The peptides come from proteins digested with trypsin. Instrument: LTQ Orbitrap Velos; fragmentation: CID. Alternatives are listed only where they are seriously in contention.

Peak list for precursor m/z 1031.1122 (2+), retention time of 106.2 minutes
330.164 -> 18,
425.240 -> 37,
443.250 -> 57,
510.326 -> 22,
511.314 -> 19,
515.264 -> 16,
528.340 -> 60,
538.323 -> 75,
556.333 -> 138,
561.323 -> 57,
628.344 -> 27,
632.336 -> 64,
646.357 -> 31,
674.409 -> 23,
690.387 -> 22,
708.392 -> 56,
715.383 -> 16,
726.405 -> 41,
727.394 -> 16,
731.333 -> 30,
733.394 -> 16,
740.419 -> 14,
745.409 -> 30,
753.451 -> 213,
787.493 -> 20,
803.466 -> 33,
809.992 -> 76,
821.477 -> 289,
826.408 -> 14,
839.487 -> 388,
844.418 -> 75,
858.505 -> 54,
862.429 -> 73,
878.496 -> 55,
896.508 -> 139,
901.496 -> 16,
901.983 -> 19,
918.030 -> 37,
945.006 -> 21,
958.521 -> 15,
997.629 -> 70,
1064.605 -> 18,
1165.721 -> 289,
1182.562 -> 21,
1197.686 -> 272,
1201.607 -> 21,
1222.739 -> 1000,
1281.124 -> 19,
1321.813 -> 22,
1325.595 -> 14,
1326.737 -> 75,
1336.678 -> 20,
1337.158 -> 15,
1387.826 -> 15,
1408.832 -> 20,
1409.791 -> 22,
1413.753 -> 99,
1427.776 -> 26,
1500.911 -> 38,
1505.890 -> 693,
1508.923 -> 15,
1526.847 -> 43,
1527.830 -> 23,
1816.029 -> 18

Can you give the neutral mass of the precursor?
That works out to 2060.210 Da: (m/z − 1.00728) × 2.

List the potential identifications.
LLSELPSVGPAPLLLSLDVK
Confidence: 0.99

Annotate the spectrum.
1222.739: y12, 1505.890: y15, 839.487: b8, 1165.721: y11, 821.477: b8-H2O, 753.451: y15++, 896.508: b9, 556.333: b5, 809.992: y16++, 538.323: b5-H2O, 997.629: y9, 528.340: a5, 561.323: y5, 443.250: b4, 878.496: b9-H2O, 1500.911: b15, 918.030: y18++, 425.240: b4-H2O, 674.409: y6, 1321.813: y13, 787.493: y7, 1408.832: y14, 330.164: int. LSE, 1816.029: b18, 1064.605: b11, 1387.826: b14, 740.419: b7

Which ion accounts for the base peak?
m/z 1222.739, ion y12, the last 12 residues (GPAPLLLSLDVK), charge 1+.

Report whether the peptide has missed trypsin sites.
No site was missed.

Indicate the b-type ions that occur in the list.
b4, b5, b7, b8, b9, b11, b14, b15 and b18.

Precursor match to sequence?
Taking 1031.1139 as the calculated m/z, the error equals -1.7 ppm.